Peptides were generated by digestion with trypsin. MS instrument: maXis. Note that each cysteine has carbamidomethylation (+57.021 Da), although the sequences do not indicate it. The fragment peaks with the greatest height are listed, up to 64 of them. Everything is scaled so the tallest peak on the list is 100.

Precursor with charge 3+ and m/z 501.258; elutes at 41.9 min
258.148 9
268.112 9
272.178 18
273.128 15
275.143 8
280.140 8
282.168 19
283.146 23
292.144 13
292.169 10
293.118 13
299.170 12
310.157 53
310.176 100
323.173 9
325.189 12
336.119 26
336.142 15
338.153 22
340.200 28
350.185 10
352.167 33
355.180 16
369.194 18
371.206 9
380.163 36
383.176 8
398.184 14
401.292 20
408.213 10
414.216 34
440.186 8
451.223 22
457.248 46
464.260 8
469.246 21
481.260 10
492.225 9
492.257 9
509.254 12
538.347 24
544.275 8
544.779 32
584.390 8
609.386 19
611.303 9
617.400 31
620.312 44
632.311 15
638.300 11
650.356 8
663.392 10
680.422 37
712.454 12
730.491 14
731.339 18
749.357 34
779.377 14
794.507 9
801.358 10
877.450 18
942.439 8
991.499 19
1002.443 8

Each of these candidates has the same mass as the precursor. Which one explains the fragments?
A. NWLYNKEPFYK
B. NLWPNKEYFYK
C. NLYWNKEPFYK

B = NLWPNKEYFYK. The b and y ions that match come to 4 for A, 8 for B and 2 for C.

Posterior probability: 99%
Assignments: 292.169 y2-18; 310.176 y2; 340.200 int(PNK); 398.184 int(WPN); 414.216 b3; 440.186 int(EYF); 457.248 y3; 469.246 int(PNKE); 544.779 y8(2+); 620.312 y4; 632.311 int(PNKEY); 731.339 y5-18; 749.357 y5; 779.377 int(PNKEYF); 877.450 y6; 991.499 y7